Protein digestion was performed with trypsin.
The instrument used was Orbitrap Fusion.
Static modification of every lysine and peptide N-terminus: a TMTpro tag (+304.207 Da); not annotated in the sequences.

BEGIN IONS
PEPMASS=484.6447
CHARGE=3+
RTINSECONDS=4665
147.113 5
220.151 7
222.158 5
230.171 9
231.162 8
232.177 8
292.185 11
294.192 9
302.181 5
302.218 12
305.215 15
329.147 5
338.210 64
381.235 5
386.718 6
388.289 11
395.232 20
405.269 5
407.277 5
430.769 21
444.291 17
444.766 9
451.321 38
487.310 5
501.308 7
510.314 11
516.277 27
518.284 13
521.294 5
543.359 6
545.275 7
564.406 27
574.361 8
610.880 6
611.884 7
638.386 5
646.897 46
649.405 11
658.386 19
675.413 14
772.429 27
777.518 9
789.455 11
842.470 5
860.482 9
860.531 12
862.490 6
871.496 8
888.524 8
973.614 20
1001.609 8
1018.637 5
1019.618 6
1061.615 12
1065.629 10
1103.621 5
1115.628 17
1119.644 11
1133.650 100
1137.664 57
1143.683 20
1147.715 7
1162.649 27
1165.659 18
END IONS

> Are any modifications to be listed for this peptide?
No modifications to list.

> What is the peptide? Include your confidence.
RVDNVLK, firm, 98%

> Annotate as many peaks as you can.
b1^2 at 231.162, intact tag at 305.215, VDN internal at 329.147, b3^2 at 338.210, b4-NH3^2 at 386.718, b4^2 at 395.232, b5^2 at 444.766, y1 at 451.321, y6-H2O^2 at 487.310, b6^2 at 501.308, b2-NH3 at 543.359, y2 at 564.406, b3-NH3 at 658.386, b3 at 675.413, b4-NH3 at 772.429, y4 at 777.518, b4 at 789.455, a5 at 860.531, b5-NH3 at 871.496, b5 at 888.524, a6 at 973.614, b6 at 1001.609

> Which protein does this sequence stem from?
Ras/Rap GTPase-activating protein SynGAP (Syngap1, F6SEU4), residues 259 to 265.

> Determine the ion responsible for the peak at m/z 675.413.
The identity of the m/z 675.413 peak is b3: the first 3 residues (RVD), charge 1+.